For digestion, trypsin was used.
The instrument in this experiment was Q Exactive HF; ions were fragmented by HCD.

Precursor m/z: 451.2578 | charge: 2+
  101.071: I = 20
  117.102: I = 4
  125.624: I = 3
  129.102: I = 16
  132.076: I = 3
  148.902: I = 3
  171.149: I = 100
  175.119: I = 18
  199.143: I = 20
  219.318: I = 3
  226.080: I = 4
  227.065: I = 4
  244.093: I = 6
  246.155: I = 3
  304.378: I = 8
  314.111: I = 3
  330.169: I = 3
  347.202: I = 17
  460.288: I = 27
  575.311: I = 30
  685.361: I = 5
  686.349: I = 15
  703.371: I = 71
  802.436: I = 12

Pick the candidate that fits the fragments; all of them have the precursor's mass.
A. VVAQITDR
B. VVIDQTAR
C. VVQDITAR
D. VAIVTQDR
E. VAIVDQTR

C; VVQDITAR.

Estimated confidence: very high
Marked peaks: 175.119 -> y1; 246.155 -> y2; 347.202 -> y3; 460.288 -> y4; 575.311 -> y5; 703.371 -> y6; 802.436 -> y7; 199.143 -> b2; 685.361 -> y6-H2O; 686.349 -> y6-NH3; 171.149 -> a2; 244.093 -> internal QD; 101.071 -> immonium Q